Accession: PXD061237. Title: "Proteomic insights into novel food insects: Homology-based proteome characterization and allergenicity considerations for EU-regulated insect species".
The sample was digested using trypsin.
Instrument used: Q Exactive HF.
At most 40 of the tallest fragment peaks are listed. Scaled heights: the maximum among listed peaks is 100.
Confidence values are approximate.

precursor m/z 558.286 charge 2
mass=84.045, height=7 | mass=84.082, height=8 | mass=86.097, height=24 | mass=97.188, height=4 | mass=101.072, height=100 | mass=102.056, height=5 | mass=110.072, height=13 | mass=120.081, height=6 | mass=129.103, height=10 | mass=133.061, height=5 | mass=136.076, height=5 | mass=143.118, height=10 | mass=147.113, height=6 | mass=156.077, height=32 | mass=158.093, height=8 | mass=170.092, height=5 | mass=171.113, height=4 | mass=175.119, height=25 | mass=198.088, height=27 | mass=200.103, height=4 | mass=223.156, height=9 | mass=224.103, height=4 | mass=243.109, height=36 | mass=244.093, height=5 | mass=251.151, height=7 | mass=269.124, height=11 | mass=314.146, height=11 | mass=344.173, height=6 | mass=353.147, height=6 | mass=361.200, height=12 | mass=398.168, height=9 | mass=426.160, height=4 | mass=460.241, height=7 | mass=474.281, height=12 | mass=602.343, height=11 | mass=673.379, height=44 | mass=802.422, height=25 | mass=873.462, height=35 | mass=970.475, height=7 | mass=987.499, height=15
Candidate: (+57.02)-ANAEAQLWR
How sure: probable, 85%
Elemental formula: C48H74N16O15
Intensity explained: 67%
Protein: Myosin heavy chain isoform L (Mhc, A0A1B1NJ80)
Position in protein: 1371-1379
Interpreted peaks: imm(E-H2O) (84.045); imm(L/I) (86.097); a1 (101.072); imm(E) (102.056); y1-NH3 (158.093); y1 (175.119); int(AQ) (200.103); b2 (243.109); b3 (314.146); y2-NH3 (344.173); y2 (361.200); b4-NH3 (426.160); y3 (474.281); y4 (602.343); y5 (673.379); y6 (802.422); y7 (873.462); y8-NH3 (970.475); y8 (987.499)